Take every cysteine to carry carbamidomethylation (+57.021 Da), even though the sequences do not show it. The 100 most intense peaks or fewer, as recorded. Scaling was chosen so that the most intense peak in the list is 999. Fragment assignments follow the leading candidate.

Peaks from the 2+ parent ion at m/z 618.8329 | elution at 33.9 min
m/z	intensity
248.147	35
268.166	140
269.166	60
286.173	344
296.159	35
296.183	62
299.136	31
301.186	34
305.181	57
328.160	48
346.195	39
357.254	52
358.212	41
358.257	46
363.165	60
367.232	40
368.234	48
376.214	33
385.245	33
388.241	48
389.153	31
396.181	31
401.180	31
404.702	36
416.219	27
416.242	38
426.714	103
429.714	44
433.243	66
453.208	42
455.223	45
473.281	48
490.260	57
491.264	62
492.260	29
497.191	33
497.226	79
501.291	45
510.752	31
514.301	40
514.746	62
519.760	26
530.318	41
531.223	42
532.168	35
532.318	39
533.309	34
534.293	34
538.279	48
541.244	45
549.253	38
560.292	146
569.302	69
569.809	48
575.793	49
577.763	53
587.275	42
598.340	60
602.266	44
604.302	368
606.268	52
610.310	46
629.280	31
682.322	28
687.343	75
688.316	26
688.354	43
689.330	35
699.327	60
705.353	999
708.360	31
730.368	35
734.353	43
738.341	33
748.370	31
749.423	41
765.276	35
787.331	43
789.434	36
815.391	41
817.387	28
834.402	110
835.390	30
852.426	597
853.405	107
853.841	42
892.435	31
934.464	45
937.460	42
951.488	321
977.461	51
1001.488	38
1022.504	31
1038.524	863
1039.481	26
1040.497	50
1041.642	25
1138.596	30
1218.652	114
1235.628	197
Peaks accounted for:
305.181 → y3 +SAK
376.214 → y4 +A
490.260 → y5 +N
604.302 → y6 +N
705.353 → y7 +T
852.426 → y8 +F
426.714 → y8++
951.488 → y9 +V
1038.524 → y10 +S
519.760 → y10++
569.302 → y11++ +V
286.173 → b3 +VVS
385.245 → b4 +V
532.318 → b5 +F
358.212 → y4-H2O
587.275 → y6-NH3
687.343 → y7-H2O
688.316 → y7-NH3
834.402 → y8-H2O
835.390 → y8-NH3
934.464 → y9-NH3
510.752 → y10-H2O++
560.292 → y11-H2O++
268.166 → b3-H2O
367.232 → b4-H2O
514.301 → b5-H2O
730.368 → b7-NH3
1001.488 → b10-H2O
610.310 → prec-NH3++
363.165 → internal-FTN
401.180 → internal-TNNA
433.243 → internal-VSVF
569.809 → y11++ isotope
Possible peptides:
1. VVSVFTNNASAK: 0.99
PTMs: none
Chemical formula: C54H89N15O18
Theoretical neutral mass: 1235.6510 Da
Precursor error: +0.2 ppm
Share of listed intensity explained: 62%
Cleavages seen: 9 of 11
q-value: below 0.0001
Organism: Flavobacterium johnsoniae
Measured neutral mass: 1235.651 Da
Order taken from the database: S10-K12

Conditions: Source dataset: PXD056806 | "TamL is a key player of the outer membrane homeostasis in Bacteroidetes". The sample comes from Flavobacterium johnsoniae. The sample was digested using trypsin. Acquired on timsTOF Pro.